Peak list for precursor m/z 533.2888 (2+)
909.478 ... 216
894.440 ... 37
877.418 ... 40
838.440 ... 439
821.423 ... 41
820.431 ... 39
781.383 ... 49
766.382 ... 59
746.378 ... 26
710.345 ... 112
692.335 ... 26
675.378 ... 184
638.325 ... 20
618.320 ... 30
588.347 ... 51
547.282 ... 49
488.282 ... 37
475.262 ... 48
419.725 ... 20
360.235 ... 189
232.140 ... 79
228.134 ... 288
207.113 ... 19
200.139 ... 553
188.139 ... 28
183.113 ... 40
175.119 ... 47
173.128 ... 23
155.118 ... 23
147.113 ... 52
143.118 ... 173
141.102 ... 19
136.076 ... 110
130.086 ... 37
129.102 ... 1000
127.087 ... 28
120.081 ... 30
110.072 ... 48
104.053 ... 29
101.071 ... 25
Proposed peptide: [Carbamidomethyl]-VAYSLDGRK
Confidence: leaning, 80%
Not ruled out: none of these - doubtful, 20%
Observed mass: 1064.563 Da
Peak annotations:
129.10,a1
130.09,y1-NH3
136.08,imm Y
147.11,y1
200.14,a2
228.13,b2
360.24,y3
419.73,y7++
475.26,y4
588.35,y5
675.38,y6
820.43,y7-H2O
838.44,y7
909.48,y8

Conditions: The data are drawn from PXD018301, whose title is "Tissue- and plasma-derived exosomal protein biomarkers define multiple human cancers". Species listed for the study: Homo sapiens and Mus musculus. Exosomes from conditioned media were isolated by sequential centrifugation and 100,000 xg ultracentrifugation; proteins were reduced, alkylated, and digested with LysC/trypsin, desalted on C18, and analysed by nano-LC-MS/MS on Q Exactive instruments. Conditions of this sample: strain: 4T1 (breast cancer cell line); material: exosomes from cell culture supernatant; extract: sequential ultracentrifugation, tryptic digest. The proteins had been digested by trypsin. Fragmentation type: HCD.